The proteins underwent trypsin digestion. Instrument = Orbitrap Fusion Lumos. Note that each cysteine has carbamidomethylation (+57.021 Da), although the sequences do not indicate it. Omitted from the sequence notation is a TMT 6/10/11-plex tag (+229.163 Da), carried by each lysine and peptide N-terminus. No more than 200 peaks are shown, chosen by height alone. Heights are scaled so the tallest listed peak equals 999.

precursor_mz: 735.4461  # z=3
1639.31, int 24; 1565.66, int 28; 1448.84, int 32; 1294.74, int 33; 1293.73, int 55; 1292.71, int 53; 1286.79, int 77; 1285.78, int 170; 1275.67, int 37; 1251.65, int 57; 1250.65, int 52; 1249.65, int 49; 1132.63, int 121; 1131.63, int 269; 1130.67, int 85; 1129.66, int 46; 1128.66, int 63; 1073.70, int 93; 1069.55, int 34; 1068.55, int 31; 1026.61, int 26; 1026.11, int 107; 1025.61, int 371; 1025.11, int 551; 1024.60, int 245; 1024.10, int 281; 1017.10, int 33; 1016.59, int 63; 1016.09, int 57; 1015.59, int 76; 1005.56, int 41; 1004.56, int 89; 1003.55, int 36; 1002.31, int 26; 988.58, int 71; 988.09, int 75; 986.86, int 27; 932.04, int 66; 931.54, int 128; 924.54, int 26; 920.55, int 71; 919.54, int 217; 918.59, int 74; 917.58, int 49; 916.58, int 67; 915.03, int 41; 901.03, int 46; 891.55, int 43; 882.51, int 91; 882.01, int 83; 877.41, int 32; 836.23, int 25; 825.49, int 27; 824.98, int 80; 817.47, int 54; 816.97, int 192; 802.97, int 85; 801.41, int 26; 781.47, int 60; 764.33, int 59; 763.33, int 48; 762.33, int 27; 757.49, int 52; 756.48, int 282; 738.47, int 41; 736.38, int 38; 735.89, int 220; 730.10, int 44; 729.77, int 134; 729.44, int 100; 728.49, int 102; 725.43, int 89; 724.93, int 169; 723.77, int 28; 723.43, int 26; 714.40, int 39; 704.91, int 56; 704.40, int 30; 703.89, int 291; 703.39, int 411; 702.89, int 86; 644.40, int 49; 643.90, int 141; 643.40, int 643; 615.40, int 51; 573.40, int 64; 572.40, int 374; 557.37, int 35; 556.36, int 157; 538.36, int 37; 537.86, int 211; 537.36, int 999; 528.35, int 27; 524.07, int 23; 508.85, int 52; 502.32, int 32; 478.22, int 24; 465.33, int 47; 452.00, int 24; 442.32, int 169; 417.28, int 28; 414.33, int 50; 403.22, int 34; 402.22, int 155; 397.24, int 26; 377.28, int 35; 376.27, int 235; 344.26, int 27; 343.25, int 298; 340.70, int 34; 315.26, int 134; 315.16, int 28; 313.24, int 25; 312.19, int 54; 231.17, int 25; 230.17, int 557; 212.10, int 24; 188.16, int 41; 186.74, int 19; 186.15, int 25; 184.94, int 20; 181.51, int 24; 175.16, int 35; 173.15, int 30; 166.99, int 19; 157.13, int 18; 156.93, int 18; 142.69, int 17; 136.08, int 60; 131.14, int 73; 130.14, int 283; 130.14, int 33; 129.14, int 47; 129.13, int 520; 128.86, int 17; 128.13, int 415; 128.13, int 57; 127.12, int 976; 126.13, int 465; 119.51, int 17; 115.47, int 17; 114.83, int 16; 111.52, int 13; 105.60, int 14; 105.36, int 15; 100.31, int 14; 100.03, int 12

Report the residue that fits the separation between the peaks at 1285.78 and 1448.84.
They sit 163.06 apart, and that matches tyrosine (Y) (residue mass 163.06).

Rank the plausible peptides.
1. LVNSLYPDGSKPVK	very high

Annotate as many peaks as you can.
y(1)+ at 376.27; y(3)+ at 572.40; y(4)++ at 465.33; y(5)++ at 508.85; y(6)+ at 1073.70; y(6)++ at 537.36; y(8)+ at 1285.78; y(9)+ at 1448.84; y(9)++ at 724.93; y(10)++ at 781.47; y(11)++ at 824.98; y(12)++ at 882.01; y(13)++ at 931.54; b(1)+ at 343.25; b(2)+ at 442.32; b(3)+ at 556.36; b(4)+ at 643.40; b(5)+ at 756.48; b(6)+ at 919.54; b(8)+ at 1131.63; b(10)+ at 1275.67; b(11)++ at 816.97; b(13)++ at 915.03; y(6)-H2O++ at 528.35; b(5)-H2O+ at 738.47; a(1)+ at 315.26; a(2)+ at 414.33; a(4)+ at 615.40; a(5)+ at 728.49; a(6)+ at 891.55; p-H2O+++ at 729.44; int. NSL at 315.16; int. GSK at 502.32; int. PDGSK at 714.40; imm Y at 136.08; intact tag at 230.17; reporter ion at 126.13; reporter ion at 127.12; reporter ion at 128.13; reporter ion at 128.13; reporter ion at 129.13; reporter ion at 129.14; reporter ion at 130.14; reporter ion at 130.14; reporter ion at 131.14; intact tag iso1 at 231.17; b(1)+ iso1 at 344.26; y(1)+ iso1 at 377.28; y(6)++ iso1 at 537.86; y(6)++ iso2 at 538.36; b(3)+ iso1 at 557.37; y(3)+ iso1 at 573.40; b(4)+ iso1 at 644.40; y(9)++ iso1 at 725.43; p-H2O+++ iso1 at 729.77; p-H2O+++ iso2 at 730.10; b(5)+ iso1 at 757.49; b(11)++ iso1 at 817.47; y(11)++ iso1 at 825.49; y(12)++ iso1 at 882.51; b(6)+ iso1 at 920.55; y(13)++ iso1 at 932.04; b(8)+ iso1 at 1132.63; y(8)+ iso1 at 1286.79

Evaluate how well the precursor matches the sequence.
By calculation the m/z is 735.4468, which means an error of -0.9 ppm.